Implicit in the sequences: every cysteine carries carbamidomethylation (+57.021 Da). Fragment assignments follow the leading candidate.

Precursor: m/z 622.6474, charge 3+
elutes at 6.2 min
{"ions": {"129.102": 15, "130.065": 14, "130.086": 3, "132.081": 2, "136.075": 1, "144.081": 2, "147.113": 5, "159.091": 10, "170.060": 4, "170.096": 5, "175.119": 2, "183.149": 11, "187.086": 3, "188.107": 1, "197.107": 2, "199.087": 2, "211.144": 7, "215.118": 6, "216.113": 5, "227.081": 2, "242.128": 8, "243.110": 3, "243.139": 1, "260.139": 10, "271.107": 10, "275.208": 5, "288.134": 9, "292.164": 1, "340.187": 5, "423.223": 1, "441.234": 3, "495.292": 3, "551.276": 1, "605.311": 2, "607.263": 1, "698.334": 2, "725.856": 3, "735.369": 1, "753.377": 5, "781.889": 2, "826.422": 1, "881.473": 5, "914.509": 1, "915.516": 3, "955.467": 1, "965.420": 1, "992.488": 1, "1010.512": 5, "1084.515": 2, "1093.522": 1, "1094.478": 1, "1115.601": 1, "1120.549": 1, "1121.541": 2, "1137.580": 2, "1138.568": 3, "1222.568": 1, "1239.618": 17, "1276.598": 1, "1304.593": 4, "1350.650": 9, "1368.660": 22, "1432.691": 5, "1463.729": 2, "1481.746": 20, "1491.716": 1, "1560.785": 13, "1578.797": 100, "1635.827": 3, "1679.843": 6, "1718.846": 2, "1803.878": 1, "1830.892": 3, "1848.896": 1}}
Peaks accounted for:
y1-H2O	129.102
y1-NH3	130.086
Y immonium	136.075
y1	147.113
W immonium	159.091
int PL-CO	183.149
int PL	211.144
a2	260.139
y2	275.208
b2	288.134
int YK	292.164
int PLE	340.187
y7++	441.234
y4	495.292
int PLETQE	698.334
y6-H2O	735.369
y6	753.377
y7	881.473
y8	1010.512
y9-NH3	1121.541
y9	1138.568
y10	1239.618
y11-H2O	1350.650
y11	1368.660
y12-H2O	1463.729
y12	1481.746
y13-H2O	1560.785
y13	1578.797
y14	1679.843
Possible identities:
- WTPLETQEKEEGYKK: 99%
Precursor mass error: -0.2 ppm
Explained intensity: 71%
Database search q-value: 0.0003
Observed mass: 1864.920 Da
Order not fixed by the main ion series: G12-Y13

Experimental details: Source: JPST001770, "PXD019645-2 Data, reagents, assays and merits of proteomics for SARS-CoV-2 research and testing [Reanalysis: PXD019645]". Cell line proteomes, deep-scale with peptide fractionation; LC-MS/MS on an Orbitrap Fusion Lumos; reanalysed with MaxQuant. Digested with trypsin. Source instrument: Orbitrap Fusion Lumos.